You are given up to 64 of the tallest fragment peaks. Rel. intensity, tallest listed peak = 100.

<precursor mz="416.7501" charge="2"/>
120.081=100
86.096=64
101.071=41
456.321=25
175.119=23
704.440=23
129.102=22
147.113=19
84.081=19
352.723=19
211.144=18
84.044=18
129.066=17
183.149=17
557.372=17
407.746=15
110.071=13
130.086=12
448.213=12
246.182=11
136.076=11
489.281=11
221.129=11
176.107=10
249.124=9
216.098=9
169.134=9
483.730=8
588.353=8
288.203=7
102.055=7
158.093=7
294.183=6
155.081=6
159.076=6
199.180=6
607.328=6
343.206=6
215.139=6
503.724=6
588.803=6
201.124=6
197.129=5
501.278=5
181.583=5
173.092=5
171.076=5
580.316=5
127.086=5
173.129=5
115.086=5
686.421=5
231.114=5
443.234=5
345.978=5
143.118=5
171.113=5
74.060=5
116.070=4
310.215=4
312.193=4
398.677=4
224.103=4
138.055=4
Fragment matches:
- T immonium, 74.060
- K-NH3 immonium, 84.081
- L/I immonium, 86.096
- a2, 101.071
- F immonium, 120.081
- b2, 129.066
- y1-H2O, 129.102
- y1-NH3, 130.086
- y1, 147.113
- PL-CO internal, 183.149
- PL internal, 211.144
- FT-CO internal, 221.129
- FT-H2O internal, 231.114
- y2, 246.182
- FT internal, 249.124
- TPL-H2O internal, 294.183
- PLV internal, 310.215
- TPL internal, 312.193
- y6(2+), 352.723
- parent-H2O(2+), 407.746
- y4, 456.321
- y5, 557.372
- y6-H2O, 686.421
- y6, 704.440
Peptide call: GAFTPLVK
Estimated confidence: 0.98
PTMs: none
Molecular formula: C40H65N9O10
Theoretical neutral mass: 831.4854 Da
Observed mass: 831.486 Da
Specificity: one end was not made by the enzyme
Stretches of unproven order: G1-A2, P5-L6

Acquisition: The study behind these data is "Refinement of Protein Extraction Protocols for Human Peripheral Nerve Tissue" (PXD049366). The sample was sourced from Homo sapiens. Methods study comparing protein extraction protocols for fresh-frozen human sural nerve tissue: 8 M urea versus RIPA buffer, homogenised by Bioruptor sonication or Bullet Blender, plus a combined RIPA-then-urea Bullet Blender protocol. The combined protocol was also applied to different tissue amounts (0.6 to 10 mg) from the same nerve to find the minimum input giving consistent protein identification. Sample conditions: material: sural nerve tissue, fresh frozen; extract: RIPA buffer then 8 M urea, Bullet Blender; dose: 10000 µg tissue. Protein digestion was performed with trypsin. The peptide ions were fragmented by HCD; the mass spectrometer was Orbitrap Eclipse.